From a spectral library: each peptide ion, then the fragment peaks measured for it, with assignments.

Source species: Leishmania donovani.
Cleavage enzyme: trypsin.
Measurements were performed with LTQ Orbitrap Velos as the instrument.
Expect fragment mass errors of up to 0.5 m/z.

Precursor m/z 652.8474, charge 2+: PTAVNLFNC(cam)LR
199.09[0.11] (b(2))
252.15[0.16] (b(3)-H2O)
254.28[0.04]
270.10[0.10] (b(3))
286.22[0.04]
288.23[0.05] (y(2))
324.21[0.07]
341.22[0.13] (a(4))
358.16[0.05]
369.23[0.19] (b(4))
384.22[0.04]
403.30[0.06]
411.18[0.05]
423.35[0.05]
425.30[0.03]
433.17[0.05]
434.27[0.04]
438.18[0.17]
443.31[0.04]
448.30[0.14] (y(3))
462.22[0.09]
466.25[0.21] (b(5)-NH3)
470.12[0.04]
471.23[0.05]
483.32[0.07] (b(5))
501.36[0.04]
503.28[0.04]
507.42[0.06]
533.32[0.04]
537.37[0.05]
539.24[0.09]
551.37[0.04]
555.21[0.04]
561.18[0.05]
562.23[0.45] (y(4))
568.34[0.07] (a(6))
578.30[0.04] (b(6)-H2O)
579.30[0.12] (b(6)-NH3)
582.37[0.05]
596.33[0.13] (b(6))
608.35[0.03]
615.57[0.05]
617.23[0.05]
634.73[0.04]
692.39[0.05] (y(5)-NH3)
709.32[1.00] (y(5))
721.29[0.04]
731.35[0.08]
743.53[0.10] (b(7))
770.33[0.04]
806.53[0.04]
822.39[0.43] (y(6))
844.62[0.05]
913.41[0.07]
914.63[0.05]
915.46[0.03]
924.60[0.04]
936.45[0.86] (y(7))
1035.54[0.25] (y(8))
1089.59[0.04] (y(9)-NH3)
1106.61[0.41] (y(9))
1131.51[0.04]
1217.50[0.04]
1218.69[0.04]
How sure: secure